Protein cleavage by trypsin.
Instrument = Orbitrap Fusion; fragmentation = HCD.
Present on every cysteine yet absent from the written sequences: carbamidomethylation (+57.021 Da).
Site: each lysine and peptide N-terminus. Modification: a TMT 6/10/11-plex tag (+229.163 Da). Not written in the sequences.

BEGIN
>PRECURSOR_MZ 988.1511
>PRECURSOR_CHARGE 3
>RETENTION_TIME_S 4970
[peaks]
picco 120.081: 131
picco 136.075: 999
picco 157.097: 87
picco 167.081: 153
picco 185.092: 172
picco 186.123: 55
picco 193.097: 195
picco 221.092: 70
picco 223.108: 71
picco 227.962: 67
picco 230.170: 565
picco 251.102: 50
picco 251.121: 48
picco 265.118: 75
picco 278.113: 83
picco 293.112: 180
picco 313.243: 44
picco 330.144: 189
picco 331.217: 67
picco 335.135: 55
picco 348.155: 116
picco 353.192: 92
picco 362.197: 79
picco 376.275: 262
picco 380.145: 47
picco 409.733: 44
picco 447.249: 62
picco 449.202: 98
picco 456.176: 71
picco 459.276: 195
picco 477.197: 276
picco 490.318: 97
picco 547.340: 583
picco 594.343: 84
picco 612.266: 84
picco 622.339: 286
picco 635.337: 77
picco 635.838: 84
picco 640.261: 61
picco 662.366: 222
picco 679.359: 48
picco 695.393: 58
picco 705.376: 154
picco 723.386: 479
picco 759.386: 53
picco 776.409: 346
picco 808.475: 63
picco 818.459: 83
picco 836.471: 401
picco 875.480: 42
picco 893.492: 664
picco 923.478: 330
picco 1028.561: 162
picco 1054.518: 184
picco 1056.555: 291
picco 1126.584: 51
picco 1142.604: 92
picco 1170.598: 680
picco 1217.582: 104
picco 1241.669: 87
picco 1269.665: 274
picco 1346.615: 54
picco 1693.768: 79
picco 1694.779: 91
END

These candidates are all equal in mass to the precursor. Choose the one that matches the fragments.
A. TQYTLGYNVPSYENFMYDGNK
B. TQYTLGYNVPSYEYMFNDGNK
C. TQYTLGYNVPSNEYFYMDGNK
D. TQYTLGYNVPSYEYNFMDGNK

B fits best. b and y ion matches: 16 for A, 19 for B, 14 for C and 17 for D.

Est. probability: 99%
Peak annotations: Imm-Y 136.075; b8+ 1170.598; b6+ 893.492; y3+ 547.340; tag ion 230.170; b4+ 723.386; b5+ 836.471; y5+ 776.409; y6+ 923.478; b7+ 1056.555; b3+ 622.339; int(PSYE) 477.197; b9+ 1269.665; y1+ 376.275; y4+ 662.366; int(GY-CO) 193.097; b2+ 459.276; int(PSY-H2O) 330.144; y7+ 1054.518; int(YE) 293.112; int(PS) 185.092; a7+ 1028.561; b4-H2O+ 705.376; int(PS-H2O) 167.081; Imm-F 120.081; int(PSY) 348.155; y8+ 1217.582; y2+ 490.318; a8+ 1142.604; y12+ M+1 1694.779; a9+ 1241.669; int(PS-CO) 157.097; a3+ 594.343; int(YN) 278.113; b5-H2O+ 818.459; y12+ 1693.768; int(YT) 265.118; int(SY-CO) 223.108; int(YEY) 456.176; int(GY) 221.092; b1+ 331.217; a5+ 808.475; int(PSYEY) 640.261; a4+ 695.393; int(GYN) 335.135; y9+ 1346.615; y5-NH3+ 759.386; int(SY) 251.102; int(SYE) 380.145; b6-H2O+ 875.480